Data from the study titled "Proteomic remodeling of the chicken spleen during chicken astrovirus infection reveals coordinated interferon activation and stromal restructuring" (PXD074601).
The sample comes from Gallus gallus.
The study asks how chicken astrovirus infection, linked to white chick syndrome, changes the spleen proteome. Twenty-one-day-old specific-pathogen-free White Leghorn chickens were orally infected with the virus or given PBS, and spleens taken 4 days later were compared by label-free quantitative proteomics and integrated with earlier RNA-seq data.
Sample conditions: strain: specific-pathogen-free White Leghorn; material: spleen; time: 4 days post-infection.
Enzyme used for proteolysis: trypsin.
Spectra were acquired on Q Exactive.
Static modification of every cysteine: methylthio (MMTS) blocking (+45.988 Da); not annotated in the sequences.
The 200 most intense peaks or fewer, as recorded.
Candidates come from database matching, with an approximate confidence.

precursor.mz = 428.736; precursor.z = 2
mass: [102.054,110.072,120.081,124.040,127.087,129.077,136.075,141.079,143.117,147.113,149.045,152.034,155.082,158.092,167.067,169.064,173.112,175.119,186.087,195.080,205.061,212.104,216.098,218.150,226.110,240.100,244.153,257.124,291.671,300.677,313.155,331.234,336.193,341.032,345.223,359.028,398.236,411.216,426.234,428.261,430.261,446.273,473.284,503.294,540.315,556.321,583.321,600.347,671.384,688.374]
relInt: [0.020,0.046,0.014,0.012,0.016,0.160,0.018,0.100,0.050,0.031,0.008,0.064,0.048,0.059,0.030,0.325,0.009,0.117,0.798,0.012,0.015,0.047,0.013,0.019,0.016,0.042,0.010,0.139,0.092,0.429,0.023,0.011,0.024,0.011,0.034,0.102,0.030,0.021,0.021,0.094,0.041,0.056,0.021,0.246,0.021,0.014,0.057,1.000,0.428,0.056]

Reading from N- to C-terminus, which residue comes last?
Arginine, R.

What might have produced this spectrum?
GQAPGTGLR [99%]

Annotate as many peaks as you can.
600.35 y6 | 186.09 b2 | 300.68 y6²⁺ | 671.38 y7 | 169.06 b2-NH3 | 503.29 y5 | 257.12 b3 | 175.12 y1 | 428.26 y4-H2O | 291.67 y6-H2O²⁺ | 158.09 a2 | 583.32 y6-NH3 | 446.27 y4 | 155.08 internal-PG | 240.10 b3-NH3 | 345.22 y3 | 336.19 y7²⁺ | 426.23 internal-PGTGL | 127.09 internal-PG-CO | 216.10 internal-GTG

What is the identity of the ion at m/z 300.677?
The m/z 300.677 peak is y6²⁺, meaning the last 6 residues (PGTGLR), charge 2+.